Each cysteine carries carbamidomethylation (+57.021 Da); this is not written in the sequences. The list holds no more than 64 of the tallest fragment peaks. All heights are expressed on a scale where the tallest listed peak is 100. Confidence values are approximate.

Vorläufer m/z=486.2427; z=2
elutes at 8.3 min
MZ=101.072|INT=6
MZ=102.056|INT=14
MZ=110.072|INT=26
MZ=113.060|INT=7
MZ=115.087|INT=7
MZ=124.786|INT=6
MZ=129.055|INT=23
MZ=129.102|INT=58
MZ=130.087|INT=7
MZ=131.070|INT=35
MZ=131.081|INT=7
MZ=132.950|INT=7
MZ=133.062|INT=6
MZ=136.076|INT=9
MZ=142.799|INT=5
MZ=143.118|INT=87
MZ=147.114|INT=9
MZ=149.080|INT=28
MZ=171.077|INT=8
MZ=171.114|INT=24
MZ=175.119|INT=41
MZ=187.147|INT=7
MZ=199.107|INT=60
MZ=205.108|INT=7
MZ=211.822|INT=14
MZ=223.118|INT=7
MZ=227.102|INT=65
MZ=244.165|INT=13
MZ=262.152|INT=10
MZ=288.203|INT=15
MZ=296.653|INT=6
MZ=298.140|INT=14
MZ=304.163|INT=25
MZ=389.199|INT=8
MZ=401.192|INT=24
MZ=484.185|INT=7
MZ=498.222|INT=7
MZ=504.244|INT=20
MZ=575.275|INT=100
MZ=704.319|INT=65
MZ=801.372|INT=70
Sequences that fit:
- AVPEAAEER 0.99
Monoisotopic mass: 970.4720 Da
Precursor mass error: -1.2 ppm
Matched intensity: 64%
Bonds covered: 6 of 8
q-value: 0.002
Organism: Mus musculus
Neutral mass: 970.471 Da
Cleavage: one end was not made by the enzyme
What each peak is:
y5	575.275
a2	143.118
y7	801.372
internal PE	227.102
y6	704.319
internal PE-CO	199.107
y1	175.119
y2	304.163
b2	171.114
y7²⁺	401.192
y4	504.244
internal PEA	298.140
Imm-E	102.056
internal PEAAE	498.222

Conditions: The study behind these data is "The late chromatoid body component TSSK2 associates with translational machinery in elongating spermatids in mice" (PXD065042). The biological material was derived from Mus musculus. Sample details: strain: C57BL/6; material: testis lysate; treatment: anti-TSSK2 immunoprecipitation; extract: co-immunoprecipitation on Protein G beads. For digestion, trypsin was used. Instrument: Q Exactive HF (fragmentation by HCD).